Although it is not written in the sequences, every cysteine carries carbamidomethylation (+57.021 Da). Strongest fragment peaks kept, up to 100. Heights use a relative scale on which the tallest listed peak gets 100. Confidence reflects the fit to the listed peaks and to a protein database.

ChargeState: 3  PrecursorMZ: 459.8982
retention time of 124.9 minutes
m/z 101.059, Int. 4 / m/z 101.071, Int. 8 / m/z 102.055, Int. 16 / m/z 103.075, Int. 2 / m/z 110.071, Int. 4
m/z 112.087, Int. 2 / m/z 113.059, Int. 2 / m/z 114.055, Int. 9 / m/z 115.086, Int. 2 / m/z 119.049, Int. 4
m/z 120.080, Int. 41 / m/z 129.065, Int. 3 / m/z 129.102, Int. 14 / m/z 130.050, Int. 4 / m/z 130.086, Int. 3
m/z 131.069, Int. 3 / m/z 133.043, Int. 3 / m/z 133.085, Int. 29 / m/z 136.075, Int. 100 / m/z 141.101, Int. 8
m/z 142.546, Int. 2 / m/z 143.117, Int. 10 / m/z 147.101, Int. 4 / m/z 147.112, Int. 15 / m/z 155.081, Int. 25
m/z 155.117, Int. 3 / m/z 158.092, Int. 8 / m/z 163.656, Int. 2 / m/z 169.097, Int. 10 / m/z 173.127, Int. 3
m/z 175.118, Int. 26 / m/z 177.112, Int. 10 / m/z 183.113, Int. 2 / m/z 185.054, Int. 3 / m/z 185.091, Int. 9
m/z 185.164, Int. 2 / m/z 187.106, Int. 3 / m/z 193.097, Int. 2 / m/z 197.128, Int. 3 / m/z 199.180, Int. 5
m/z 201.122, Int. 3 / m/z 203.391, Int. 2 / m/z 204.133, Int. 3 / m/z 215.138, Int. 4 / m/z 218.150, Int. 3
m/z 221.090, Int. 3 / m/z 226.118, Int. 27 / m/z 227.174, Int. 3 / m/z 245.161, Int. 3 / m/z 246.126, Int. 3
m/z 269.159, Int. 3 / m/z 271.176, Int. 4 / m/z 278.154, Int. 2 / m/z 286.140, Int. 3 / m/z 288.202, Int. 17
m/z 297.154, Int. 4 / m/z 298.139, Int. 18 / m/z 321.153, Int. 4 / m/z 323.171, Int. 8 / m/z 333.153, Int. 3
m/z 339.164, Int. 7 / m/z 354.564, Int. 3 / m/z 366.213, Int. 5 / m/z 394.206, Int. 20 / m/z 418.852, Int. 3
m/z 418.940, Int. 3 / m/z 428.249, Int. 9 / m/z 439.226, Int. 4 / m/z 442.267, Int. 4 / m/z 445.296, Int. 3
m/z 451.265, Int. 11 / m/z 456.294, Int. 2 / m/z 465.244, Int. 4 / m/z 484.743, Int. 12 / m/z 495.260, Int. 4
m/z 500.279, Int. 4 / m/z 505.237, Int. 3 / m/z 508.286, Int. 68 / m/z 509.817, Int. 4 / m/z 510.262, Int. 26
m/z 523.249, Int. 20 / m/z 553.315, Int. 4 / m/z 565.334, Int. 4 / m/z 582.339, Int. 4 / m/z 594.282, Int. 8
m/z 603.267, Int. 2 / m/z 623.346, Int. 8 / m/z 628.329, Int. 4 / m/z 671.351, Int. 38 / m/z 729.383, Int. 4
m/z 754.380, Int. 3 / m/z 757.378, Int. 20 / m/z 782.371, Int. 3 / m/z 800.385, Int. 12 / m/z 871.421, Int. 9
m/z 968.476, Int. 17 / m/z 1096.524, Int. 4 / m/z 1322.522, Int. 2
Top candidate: [Acetyl]-AAPGAPAEYGYIR - firm, 99%
Modifications: acetylation on the N-terminus
Formula: C63H92N16O19
Bonds covered: 12 of 12
Explained peaks:
imm E	102.055
imm R-NH3	112.087
b1	114.055
imm Y	136.075
y1-NH3	158.092
y1	175.118
b2	185.091
internal APG	226.118
y2-NH3	271.176
y2	288.202
internal APGA	297.154
internal PAE	298.139
b4-H2O	321.153
internal PGAP	323.171
b4	339.164
internal PGAPA	394.206
y3	451.265
y8^2	484.743
y4	508.286
internal PGAPAE	523.249
y5	671.351
y6-H2O	782.371
y6	800.385
y7	871.421
y8	968.476
y10	1096.524

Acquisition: The sample material stems from Homo sapiens. Sample conditions: material: colorectal tissue, microdissected cells (FFPE); clinical group: cancer. Peptides were generated by digestion with trypsin. Which fragmentation method? HCD.